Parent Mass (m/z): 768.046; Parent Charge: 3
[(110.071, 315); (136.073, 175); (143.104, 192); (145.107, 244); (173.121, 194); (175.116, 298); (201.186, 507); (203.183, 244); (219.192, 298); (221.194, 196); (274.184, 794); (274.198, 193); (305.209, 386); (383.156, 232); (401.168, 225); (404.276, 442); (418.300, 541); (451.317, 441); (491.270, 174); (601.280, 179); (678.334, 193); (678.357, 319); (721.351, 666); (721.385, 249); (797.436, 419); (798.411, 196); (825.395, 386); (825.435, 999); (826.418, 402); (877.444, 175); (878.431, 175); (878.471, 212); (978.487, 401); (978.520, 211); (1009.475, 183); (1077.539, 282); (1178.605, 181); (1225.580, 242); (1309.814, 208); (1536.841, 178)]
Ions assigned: 175.116 [y1+], 274.184 [y2+], 721.351 [y7+], 877.444 [y9+], 978.487 [y10+], 1077.539 [y11+], 1178.605 [y12+], 404.276 [b1+], 678.357 [b4+], 825.435 [b5+], 1225.580 [b9+], 401.168 [internal PSN[Deamidated]T], 601.280 [internal PSN[Deamidated]TVT]
First choice: [iTRAQ8plex]-VC[Carbamidomethyl]GGFPSN[Deamidated]TVTGVSTSGDVR
Est. probability: 0.90
Formula: C89[13C]7H156N27[15N]O35S; Explained intensity: 41%; Source protein: Basic 7S globulin (Ahy_B09g097769, A0A444XQ96); Residues: 119-138; Residues whose order the peaks leave open: C2-G4, P6-N8, G12-V13, S14-D18

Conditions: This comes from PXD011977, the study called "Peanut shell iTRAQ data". The sample material stems from Arachis hypogaea. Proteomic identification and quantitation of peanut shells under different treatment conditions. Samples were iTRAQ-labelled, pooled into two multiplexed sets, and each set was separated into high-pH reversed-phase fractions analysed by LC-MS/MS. Sample details: run type: fraction series; material: shell; extract: high-pH reversed-phase peptide fraction; itraq channels: mixed treatment conditions. enzyme=trypsin. Which instrument? TripleTOF 5600.